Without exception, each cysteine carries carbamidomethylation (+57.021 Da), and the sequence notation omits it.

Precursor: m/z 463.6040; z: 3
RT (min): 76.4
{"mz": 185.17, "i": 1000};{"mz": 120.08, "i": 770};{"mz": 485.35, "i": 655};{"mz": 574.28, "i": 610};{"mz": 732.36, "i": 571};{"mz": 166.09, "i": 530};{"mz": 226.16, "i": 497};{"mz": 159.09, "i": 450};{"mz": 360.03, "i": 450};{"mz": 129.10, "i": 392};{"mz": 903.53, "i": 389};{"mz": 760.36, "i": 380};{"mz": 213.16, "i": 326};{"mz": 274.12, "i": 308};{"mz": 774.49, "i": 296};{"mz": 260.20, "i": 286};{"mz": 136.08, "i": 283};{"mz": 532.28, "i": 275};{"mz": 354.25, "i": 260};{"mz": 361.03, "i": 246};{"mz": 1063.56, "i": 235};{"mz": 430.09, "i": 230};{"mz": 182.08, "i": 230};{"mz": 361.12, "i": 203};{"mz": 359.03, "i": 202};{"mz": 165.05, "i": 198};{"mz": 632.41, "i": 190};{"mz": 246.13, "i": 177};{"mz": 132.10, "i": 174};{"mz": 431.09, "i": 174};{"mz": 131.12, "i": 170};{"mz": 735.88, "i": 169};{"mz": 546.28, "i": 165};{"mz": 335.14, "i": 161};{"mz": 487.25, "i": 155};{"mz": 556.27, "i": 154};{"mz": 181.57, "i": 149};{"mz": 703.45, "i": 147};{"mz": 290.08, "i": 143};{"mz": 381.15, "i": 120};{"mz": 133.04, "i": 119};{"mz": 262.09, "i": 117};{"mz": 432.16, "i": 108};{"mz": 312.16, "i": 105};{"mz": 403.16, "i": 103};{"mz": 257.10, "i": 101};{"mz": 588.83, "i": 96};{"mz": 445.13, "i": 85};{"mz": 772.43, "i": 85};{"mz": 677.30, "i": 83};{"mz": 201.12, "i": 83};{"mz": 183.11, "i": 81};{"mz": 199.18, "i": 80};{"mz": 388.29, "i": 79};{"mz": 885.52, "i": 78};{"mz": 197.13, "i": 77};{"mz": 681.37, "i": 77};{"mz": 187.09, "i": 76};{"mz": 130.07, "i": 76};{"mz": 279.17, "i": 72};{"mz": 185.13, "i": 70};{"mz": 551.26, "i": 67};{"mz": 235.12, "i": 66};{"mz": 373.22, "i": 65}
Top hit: LVLCEAAFPKKL
Estimated confidence: almost certain
Modified residues: only the fixed ones; Formula: C65H109N15O16S; Mass error: +0.3 ppm; Matched intensity: 40%; Bonds covered: 10 of 11; Protein's organism: Homo sapiens; Neutral mass: 1387.790 Da; Stretches of unproven order: L1-V2
Interpreted peaks:
y(1) +L 132.10
y(2) +K 260.20
y(3) +K 388.29
y(4) +P 485.35
y(5) +F 632.41
y(6) +A 703.45
y(7) +A 774.49
y(8) +E 903.53
y(9) +C 1063.56
y(9)^2+ 532.28
y(10)^2+ +L 588.83
b(2) +LV 213.16
y(8)-18 885.52
a(2) 185.17
internal-PKK 354.25
internal-CEA 361.12
internal-FPK 373.22
internal-LCE 403.16
internal-CEAA 432.16
immonium F 120.08
immonium C(cam) 133.04

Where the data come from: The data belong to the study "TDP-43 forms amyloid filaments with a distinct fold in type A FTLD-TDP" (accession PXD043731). The sample under study is from Homo sapiens. Digest: chymotrypsin. The mass spectrometer used was Orbitrap Eclipse, with HCD as the fragmentation method.